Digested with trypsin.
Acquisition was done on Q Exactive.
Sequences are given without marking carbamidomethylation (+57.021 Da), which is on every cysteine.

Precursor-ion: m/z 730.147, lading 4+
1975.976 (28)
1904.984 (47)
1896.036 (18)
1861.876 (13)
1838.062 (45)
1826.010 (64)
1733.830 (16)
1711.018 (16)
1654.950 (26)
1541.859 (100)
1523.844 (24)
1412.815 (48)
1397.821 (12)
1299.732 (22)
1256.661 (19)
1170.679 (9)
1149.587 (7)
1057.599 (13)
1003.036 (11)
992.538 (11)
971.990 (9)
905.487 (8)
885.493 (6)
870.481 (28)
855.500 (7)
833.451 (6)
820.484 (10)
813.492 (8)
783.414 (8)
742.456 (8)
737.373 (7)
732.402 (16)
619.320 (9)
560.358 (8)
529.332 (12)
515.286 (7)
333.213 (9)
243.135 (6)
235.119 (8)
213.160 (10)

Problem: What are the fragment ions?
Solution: 333.213 = y3 | 529.332 = y5 | 1057.599 = y10 | 1170.679 = y11 | 1299.732 = y12 | 1412.815 = y13 | 1541.859 = y14 | 1654.950 = y15 | 1826.010 = y17 | 992.538 = y19²⁺ | 619.320 = b6 | 732.402 = b7 | 833.451 = b8 | 1149.587 = b12 | 1523.844 = y14-H2O | 213.160 = internal-VL | 235.119 = internal-PH | 243.135 = internal-IE | 560.358 = internal-PHVLL

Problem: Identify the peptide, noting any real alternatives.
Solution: {"GDPHVLLTTSAGNIELELNSQKAPVSVK": "almost certain, 99%"}

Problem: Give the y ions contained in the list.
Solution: y3, y5, y10, y11, y12, y13, y14, y15, y17 and y19.